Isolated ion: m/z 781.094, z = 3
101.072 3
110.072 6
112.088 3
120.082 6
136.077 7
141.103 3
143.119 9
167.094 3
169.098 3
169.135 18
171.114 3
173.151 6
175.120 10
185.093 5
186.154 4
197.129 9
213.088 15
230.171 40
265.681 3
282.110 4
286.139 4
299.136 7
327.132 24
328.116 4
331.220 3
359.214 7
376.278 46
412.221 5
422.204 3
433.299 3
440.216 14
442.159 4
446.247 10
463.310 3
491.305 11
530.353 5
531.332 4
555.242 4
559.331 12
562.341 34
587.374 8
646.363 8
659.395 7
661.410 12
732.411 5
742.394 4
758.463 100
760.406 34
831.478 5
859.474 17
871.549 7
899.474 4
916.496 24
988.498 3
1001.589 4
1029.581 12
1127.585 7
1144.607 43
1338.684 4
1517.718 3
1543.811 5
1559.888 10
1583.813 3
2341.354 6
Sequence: (+229.16)-ESISNVGLDPDNLPVADK(+229.16) (prob. 0.99)
Modifications: a TMT 6/10/11-plex tag on the N-terminus and a TMT 6/10/11-plex tag on K18 | Monoisotopic mass: 2340.2579 Da | Matched intensity: 81% | Cleavages seen: 15 of 17 | Protein: Nitronate monooxygenase (nppD, Q0KEX7) | Location: 252-269 | Organism: Cupriavidus necator | Residues whose order the peaks leave open: P10-N12
What each peak is:
143.119: int. GL-28
169.135: int. PV-28
171.114: int. GL
185.093: int. DP-28
197.129: int. PV
213.088: int. DP
230.171: tag ion
286.139: int. GLD
327.132: int. PDN
328.116: int. DPD
331.220: a1
359.214: b1
376.278: y1
440.216: int. PDNL
442.159: int. DPDN
446.247: b2
491.305: y2
531.332: a3
559.331: b3
562.341: y3
646.363: b4
661.410: y4
732.411: a5
742.394: b5-18
758.463: y5
760.406: b5
831.478: a6
859.474: b6
871.549: y6
899.474: b7-17
916.496: b7
1001.589: a8
1029.581: b8
1127.585: b9-17
1144.607: b9
1338.684: b11-18
1583.813: b13

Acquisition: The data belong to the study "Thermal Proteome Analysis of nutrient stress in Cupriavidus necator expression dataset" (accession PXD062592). The sample was sourced from Cupriavidus necator H16. Recorded for this sample: strain: H16; material: cells. For digestion, trypsin was used. MS instrument: Q Exactive. Fragments with a clear isotope pattern were recalculated as singly charged ions.